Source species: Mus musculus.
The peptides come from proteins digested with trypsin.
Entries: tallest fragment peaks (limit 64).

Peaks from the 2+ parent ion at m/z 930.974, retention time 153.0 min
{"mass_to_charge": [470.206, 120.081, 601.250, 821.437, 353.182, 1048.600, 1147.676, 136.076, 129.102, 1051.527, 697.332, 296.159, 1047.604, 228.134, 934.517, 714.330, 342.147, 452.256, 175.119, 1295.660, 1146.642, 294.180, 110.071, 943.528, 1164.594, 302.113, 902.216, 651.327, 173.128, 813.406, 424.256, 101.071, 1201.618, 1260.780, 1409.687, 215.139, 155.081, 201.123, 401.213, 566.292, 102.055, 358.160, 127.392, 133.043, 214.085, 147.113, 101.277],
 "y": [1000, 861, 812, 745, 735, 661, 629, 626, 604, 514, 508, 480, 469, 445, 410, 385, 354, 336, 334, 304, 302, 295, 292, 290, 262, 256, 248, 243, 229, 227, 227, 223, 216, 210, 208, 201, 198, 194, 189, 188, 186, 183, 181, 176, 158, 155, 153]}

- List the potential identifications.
  (-17.03)-QALGVNMLSEALEDLFK
Probability correct: 99%

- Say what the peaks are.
  101.071 -> Q immonium; 102.055 -> E immonium; 120.081 -> F immonium; 129.102 -> y1-H2O; 147.113 -> y1; 155.081 -> a2; 294.180 -> y2; 296.159 -> b3; 353.182 -> b4; 358.160 -> LED internal; 424.256 -> a5; 452.256 -> b5; 566.292 -> b6; 651.327 -> y5; 697.332 -> b7; 1051.527 -> y9; 1164.594 -> y10; 1295.660 -> y11; 1409.687 -> y12

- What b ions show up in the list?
  b3, b4, b5, b6 and b7.

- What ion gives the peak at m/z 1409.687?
  Peak at m/z 1409.687, assigned y12: the last 12 residues (NMLSEALEDLFK), charge 1+.

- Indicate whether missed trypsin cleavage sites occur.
  No, none.

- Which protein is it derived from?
  C2 domain-containing protein 2 (C2cd2, E9Q3C1), residues 197 to 213.